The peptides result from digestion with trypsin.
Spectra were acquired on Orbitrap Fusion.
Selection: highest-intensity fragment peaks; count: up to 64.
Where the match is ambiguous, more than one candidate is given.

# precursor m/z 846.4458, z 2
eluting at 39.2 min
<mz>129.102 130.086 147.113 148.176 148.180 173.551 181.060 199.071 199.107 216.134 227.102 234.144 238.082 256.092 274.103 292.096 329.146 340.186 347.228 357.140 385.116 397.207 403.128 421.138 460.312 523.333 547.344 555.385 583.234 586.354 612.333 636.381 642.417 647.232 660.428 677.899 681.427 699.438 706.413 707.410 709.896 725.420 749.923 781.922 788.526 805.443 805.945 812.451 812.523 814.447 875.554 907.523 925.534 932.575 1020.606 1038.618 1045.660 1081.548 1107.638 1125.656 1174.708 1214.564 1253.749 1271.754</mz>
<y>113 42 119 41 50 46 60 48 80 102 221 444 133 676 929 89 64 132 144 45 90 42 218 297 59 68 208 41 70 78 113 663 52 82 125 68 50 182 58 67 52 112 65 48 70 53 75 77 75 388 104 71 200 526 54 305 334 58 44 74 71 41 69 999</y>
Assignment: (+42.01)-SSGM(+15.99)PELGSKISLISK (0.99)
Modified residues: acetylation on the N-terminus and oxidation on M4
Molecular formula: C72H126N18O26S
Cleavages seen: 14 of 15
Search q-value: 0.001
Measured neutral mass: 1690.877 Da
Order taken from the database: S2-G3
Assigned peaks:
  147.113 y_1
  234.144 y_2
  347.228 y_3
  460.312 y_4
  547.344 y_5
  660.428 y_6
  788.526 y_7
  875.554 y_8
  932.575 y_9
  1045.660 y_10
  523.333 y_10++
  1174.708 y_11
  1271.754 y_12
  636.381 y_12++
  709.896 y_13++
  781.922 y_15++
  274.103 b_3
  421.138 b_4
  647.232 b_6
  129.102 y_1-H2O
  130.086 y_1-NH3
  216.134 y_2-H2O
  642.417 y_6-H2O
  1253.749 y_12-H2O
  677.899 y_13-CH4SO++
  749.923 y_15-CH4SO++
  199.071 b_2-H2O
  256.092 b_3-H2O
  357.140 b_4-CH4SO
  403.128 b_4-H2O
  583.234 b_6-CH4SO
  1081.548 b_11-CH4SO
  1214.564 b_12-H2O
  814.447 prec-CH4SO++
  199.107 int(PE-CO)
  227.102 int(PE)
  292.096 int(SGM(+15.99))
  340.186 int(PEL)
  397.207 int(PELG)
  612.333 int(PELGSK)